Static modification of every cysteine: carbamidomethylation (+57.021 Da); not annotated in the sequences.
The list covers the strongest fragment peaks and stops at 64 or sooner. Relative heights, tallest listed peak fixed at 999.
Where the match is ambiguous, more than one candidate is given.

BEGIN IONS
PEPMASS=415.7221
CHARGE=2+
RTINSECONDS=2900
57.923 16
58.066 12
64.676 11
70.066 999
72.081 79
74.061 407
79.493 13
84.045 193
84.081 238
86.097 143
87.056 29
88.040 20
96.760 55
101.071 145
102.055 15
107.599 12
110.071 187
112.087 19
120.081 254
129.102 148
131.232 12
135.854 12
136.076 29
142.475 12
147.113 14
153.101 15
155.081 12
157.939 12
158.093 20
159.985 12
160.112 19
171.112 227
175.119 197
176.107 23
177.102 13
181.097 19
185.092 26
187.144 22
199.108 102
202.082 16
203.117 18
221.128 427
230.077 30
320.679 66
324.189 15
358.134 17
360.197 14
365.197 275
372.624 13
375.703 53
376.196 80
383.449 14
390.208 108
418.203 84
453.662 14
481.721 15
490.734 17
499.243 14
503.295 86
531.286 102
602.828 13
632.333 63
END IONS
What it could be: {"TPTLQDR": 0.95}
Modifications: none | Molecular formula: C34H59N11O13 | Mass error: +0.3 ppm | Intensity explained: 56% | Cleavages seen: 5 of 6 | From protein: Uncharacterized protein (TRIADDRAFT_62081, B3SCS6) | Residues: 218-224 | Measured neutral mass: 829.430 Da | Order not fixed by the main ion series: Q5-D6
Annotation:
ion	m/z
Imm-P	70.066
a1	74.061
Imm-Q-NH3	84.045
Imm-L/I	86.097
Imm-D	88.040
Imm-Q	101.071
Imm-R-NH3	112.087
y1-NH3	158.093
a2	171.112
y1	175.119
b2-H2O	181.097
b2	199.108
y6++	365.197
y3	418.203
y4	531.286
y5	632.333

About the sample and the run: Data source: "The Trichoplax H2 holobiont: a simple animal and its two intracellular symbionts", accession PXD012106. This sample is of Trichoplax sp. H2 origin. Recorded for this sample: material: whole animals. The protease used was trypsin. Instrument and fragmentation method: Q Exactive, HCD.